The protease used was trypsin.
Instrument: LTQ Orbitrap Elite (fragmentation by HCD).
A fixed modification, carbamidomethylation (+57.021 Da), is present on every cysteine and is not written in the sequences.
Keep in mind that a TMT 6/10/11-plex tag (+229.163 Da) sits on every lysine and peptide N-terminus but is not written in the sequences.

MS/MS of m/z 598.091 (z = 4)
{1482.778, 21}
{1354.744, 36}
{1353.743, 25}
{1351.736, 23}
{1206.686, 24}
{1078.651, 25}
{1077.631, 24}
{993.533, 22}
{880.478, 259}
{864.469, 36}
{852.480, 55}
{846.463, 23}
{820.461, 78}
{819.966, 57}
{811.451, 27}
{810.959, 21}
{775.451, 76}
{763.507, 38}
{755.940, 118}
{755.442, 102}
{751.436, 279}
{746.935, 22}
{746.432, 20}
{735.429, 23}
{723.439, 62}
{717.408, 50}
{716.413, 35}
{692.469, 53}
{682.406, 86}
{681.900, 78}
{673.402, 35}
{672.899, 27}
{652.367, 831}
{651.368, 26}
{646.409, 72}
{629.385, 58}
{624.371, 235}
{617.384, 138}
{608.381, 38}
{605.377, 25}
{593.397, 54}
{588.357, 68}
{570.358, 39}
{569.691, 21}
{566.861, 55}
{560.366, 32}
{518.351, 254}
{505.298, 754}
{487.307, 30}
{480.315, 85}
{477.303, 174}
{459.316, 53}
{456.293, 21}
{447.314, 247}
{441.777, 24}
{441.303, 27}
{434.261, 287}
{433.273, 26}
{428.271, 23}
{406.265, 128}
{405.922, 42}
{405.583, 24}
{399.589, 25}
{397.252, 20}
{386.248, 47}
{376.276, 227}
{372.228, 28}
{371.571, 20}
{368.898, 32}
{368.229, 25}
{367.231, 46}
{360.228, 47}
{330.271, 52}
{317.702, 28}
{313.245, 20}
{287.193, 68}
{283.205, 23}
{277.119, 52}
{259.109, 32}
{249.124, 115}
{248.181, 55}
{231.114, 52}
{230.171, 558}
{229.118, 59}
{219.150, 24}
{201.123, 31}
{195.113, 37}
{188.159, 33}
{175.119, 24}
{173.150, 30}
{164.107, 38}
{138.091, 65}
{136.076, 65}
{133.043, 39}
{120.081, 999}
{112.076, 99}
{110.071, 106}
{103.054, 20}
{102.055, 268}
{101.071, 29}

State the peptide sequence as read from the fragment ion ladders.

The precursor, m/z 598.091 with charge state 4+, has neutral mass 2388.335 Da.

From a start of water plus a proton (19.018), the y ions read from the C-terminal end:
y1 376.276: +357.258 = K(+229.16)
y2 447.314: +71.038 = A
y3 518.351: +71.037 = A
y4 646.409: +128.058 = Q
y5 775.451: +129.042 = E
Last y ion to MH+: 1613.89 = an unread stretch

The b ladder begins at 1.007 (a proton) and is read from the N-terminus:
b1 287.193: +286.186 = G with the terminal +229.16
b2 434.261: +147.068 = F
b3 505.298: +71.037 = A
b4 652.367: +147.069 = F
b5 751.436: +99.069 = V
b6 880.478: +129.042 = E

b 880.478 plus y 775.451 differs from the neutral mass plus two protons by 734.42 = an unread stretch

Together the steps give GFAFVE[gap 734.42]EQAAK, with each open stretch written as its mass.

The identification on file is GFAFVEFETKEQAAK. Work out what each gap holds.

734.42: FETK(tmt), 734.417 by calculation
The whole peptide comes to 2388.330 Da, against 2388.335 measured.

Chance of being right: 99%
Peak labels: 120.081 F immonium | 652.367 b(4)+ | 505.298 b(3)+ | 230.171 tag ion | 434.261 b(2)+ | 751.436 b(5)+ | 102.055 E immonium | 880.478 b(6)+ | 518.351 y(3)+ | 447.314 y(2)+ | 624.371 a(4)+ | 376.276 y(1)+ | 477.303 a(3)+ | 617.384 y(7)++ | 406.265 a(2)+ | 755.940 y(9)++ iso1 | 249.124 internal EF-CO | 755.442 y(9)++ | 682.406 y(8)++ iso1 | 681.900 y(8)++ | 820.461 y(10)++ iso1 | 775.451 y(5)+ | 646.409 y(4)+ | 588.357 internal ETK | 287.193 b(1)+ | 723.439 a(5)+ | 229.118 internal VE | 629.385 y(4)-NH3+ | 819.966 y(10)++ | 852.480 a(6)+ | 566.861 y(6)++ | 459.316 internal TK | 277.119 internal EF | 608.381 y(7)-H2O++ | 716.413 internal TKEQ | 673.402 y(8)-H2O++ iso1 | 259.109 internal EF-H2O | 201.123 internal VE-CO | 487.307 internal KE | 101.071 Q immonium | 811.451 y(10)-NH3++ | 441.303 internal TK-H2O | 672.899 y(8)-H2O++ | 735.429 internal FETK | 746.935 y(9)-H2O++ iso1 | 810.959 y(10)-H2O++ | 746.432 y(9)-H2O++